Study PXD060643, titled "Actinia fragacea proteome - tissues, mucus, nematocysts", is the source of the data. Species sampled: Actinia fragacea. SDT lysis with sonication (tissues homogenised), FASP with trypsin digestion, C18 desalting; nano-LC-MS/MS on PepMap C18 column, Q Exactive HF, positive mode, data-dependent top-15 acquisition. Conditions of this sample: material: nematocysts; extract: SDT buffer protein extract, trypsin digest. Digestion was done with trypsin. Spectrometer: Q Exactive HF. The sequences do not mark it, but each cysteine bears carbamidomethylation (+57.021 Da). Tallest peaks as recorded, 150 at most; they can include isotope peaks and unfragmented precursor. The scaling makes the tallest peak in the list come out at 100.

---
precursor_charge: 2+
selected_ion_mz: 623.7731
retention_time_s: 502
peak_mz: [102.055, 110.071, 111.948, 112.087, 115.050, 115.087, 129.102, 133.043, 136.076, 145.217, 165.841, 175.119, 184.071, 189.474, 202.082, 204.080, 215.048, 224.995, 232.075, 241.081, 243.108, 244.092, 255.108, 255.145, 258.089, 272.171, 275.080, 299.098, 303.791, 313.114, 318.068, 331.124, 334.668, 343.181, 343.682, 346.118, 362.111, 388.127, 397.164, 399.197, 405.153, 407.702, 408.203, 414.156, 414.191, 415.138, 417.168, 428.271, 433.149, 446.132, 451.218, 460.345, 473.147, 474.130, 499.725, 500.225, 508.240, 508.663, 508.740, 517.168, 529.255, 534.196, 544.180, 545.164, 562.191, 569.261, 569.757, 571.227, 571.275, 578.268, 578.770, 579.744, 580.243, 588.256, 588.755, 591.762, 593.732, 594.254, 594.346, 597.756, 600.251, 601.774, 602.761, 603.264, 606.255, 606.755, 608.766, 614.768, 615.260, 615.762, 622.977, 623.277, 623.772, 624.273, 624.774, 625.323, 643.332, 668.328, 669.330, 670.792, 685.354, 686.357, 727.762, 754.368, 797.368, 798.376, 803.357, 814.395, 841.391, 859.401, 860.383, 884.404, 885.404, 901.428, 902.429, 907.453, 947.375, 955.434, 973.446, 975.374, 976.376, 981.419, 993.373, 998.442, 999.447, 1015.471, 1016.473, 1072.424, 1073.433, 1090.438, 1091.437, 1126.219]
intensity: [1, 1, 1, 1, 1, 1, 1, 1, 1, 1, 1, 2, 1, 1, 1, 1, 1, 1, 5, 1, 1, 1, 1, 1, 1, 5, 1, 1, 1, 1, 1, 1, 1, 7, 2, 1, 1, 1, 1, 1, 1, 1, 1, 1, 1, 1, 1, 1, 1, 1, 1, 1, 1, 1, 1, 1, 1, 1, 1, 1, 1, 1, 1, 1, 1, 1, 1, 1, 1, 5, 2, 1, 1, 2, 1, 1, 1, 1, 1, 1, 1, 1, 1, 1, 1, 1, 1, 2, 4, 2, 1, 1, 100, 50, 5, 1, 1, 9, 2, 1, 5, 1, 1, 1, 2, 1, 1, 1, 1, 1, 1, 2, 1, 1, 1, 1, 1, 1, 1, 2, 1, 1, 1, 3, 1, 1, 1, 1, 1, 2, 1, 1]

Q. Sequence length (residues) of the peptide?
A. Its length is 10 residues.

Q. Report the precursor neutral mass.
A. 1245.532 Da, calculated as (m/z − 1.00728) × 2.

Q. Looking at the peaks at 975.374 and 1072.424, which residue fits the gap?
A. The spacing comes out at 97.050. That corresponds to proline (P), residue mass 97.053.

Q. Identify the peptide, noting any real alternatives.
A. ACNSEPCRPR (0.99)

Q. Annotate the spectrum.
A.
175.119,y1
272.171,y2
428.271,y3
685.354,y5
343.181,y5^2
814.395,y6
407.702,y6^2
901.428,y7
451.218,y7^2
1015.471,y8
508.240,y8^2
588.256,y9^2
232.075,b2
346.118,b3
433.149,b4
562.191,b5
975.374,b8
1072.424,b9
255.145,y2-NH3
571.275,y4-NH3
668.328,y5-NH3
334.668,y5-NH3^2
797.368,y6-NH3
884.404,y7-NH3
998.442,y8-NH3
499.725,y8-NH3^2
579.744,y9-NH3^2
415.138,b4-H2O
544.180,b5-H2O
545.164,b5-NH3
204.080,a2
405.153,a4
534.196,a5
947.375,a8
614.768,p-H2O^2
615.260,p-NH3^2
623.772,p^2
184.071,int(NS-H2O)
202.082,int(NS)
258.089,int(PC)
275.080,int(CN)
313.114,int(NSE-H2O)
331.124,int(NSE)
362.111,int(CNS)
414.191,int(PCR)
102.055,imm E
112.087,imm R-NH3
133.043,imm C(cam)
343.682,y5^2+i
408.203,y6^2+i
500.225,y8-NH3^2+i
508.740,y8^2+i
580.243,y9-NH3^2+i
588.755,y9^2+i
615.762,p-NH3^2+i
624.273,p^2+i
624.774,p^2+2i
669.330,y5-NH3+i
686.357,y5+i
798.376,y6-NH3+i
885.404,y7-NH3+i
902.429,y7+i
976.376,b8+i
999.447,y8-NH3+i
1016.473,y8+i
1073.433,b9+i

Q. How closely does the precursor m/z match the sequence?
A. -2.1 ppm, based on a calculated m/z of 623.7744.

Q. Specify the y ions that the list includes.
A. y1, y2, y3, y5, y6, y7, y8 and y9.

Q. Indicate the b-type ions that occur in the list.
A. b2, b3, b4, b5, b8 and b9.